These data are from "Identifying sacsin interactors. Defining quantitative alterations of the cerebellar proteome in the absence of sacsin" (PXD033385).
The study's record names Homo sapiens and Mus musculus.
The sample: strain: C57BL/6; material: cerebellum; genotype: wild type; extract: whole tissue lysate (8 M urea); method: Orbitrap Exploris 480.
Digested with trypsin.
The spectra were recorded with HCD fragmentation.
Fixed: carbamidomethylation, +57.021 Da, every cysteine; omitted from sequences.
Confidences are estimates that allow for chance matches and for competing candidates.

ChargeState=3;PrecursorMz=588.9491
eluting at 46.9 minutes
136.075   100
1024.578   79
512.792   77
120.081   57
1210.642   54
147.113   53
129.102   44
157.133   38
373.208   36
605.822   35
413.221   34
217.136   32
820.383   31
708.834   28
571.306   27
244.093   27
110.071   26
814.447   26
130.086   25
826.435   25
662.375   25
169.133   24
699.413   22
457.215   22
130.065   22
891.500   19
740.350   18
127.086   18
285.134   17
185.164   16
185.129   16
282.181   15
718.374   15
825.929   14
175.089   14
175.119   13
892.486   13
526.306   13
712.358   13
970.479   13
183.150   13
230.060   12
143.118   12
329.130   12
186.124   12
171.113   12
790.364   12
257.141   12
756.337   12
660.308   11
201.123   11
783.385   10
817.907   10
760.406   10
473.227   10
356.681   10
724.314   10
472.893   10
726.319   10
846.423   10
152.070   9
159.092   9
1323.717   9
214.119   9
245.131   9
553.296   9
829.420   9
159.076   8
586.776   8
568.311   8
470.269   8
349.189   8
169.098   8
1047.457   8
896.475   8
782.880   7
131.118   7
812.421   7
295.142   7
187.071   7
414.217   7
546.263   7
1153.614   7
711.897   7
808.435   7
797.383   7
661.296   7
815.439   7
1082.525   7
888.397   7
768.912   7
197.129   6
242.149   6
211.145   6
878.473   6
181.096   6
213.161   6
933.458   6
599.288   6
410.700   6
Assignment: ARGDGPW[+15.9949]YQFPTPEK, probability 0.55 or ARGDGP[+15.9949]WYQFPTPEK, probability 0.15 or something unlisted, probability 0.30
The fragments leave the site open.
Observed mass: 1763.825 Da
Peak identities for the first candidate: 120.08 F immonium; 129.10 y1-H2O; 130.09 y1-NH3; 136.08 Y immonium; 147.11 y1; 159.09 W immonium; 373.21 y3; 457.22 b5; 553.30 y5-H2O; 571.31 y5; 718.37 y6; 756.34 b7; 846.42 y7; 1047.46 b9